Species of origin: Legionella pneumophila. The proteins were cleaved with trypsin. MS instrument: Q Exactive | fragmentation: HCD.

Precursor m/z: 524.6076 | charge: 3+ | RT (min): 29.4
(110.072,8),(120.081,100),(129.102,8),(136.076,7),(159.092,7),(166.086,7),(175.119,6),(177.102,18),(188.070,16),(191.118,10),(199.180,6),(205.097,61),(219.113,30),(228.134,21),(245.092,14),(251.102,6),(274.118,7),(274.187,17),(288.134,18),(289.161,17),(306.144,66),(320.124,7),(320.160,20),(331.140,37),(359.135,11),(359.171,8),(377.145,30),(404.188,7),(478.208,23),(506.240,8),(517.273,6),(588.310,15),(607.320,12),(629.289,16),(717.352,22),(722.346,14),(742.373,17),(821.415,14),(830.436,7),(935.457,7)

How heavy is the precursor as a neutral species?
1570.801 Da, calculated as (m/z − 1.00728) × 3.

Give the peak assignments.
306.144 b6-H2O++ | 717.352 y6 | 289.161 y2 | 742.373 b7 | 629.289 b6 | 588.310 y5 | 404.188 y3 | 830.436 y7 | 517.273 y4 | 175.119 y1

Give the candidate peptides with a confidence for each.
KDGEAQIIEALDNR (firm)